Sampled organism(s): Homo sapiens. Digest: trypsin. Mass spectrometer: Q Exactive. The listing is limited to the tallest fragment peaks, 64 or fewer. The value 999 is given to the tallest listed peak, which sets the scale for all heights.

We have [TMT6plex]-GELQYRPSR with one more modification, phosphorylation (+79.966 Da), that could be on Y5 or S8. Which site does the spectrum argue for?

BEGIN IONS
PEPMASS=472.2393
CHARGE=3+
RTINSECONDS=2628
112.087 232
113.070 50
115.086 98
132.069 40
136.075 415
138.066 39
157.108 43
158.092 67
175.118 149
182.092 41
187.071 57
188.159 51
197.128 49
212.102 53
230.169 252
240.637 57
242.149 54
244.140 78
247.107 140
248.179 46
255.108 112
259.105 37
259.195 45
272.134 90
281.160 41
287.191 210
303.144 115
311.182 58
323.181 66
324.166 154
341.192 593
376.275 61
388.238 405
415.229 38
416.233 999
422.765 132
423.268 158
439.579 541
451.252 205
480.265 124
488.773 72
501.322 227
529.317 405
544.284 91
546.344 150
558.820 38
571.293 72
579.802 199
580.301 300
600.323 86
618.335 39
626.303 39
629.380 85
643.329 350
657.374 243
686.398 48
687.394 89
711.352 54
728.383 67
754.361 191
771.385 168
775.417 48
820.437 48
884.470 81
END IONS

When tested against b6(2+) at 488.773 and b5 at 820.437, the placement at S8 holds and the placement at Y5 does not. The modification resides on S8; written in full, [TMT6plex]-GELQYRPS[Phospho]R.

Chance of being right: 99%
Assignments: 112.087: Imm-R-NH3, 136.075: Imm-Y, 157.108: y1-H2O, 158.092: y1-NH3, 175.118: y1, 230.169: intact tag, 242.149: int LQ, 244.140: y2-H3PO4, 259.195: a1, 287.191: b1, 341.192: y3-H3PO4, 388.238: a2, 416.233: b2, 439.579: p-H3PO4(3+), 451.252: y7-H3PO4(2+), 480.265: b6-NH3(2+), 488.773: b6(2+), 501.322: a3, 529.317: b3, 629.380: a4, 657.374: b4, 820.437: b5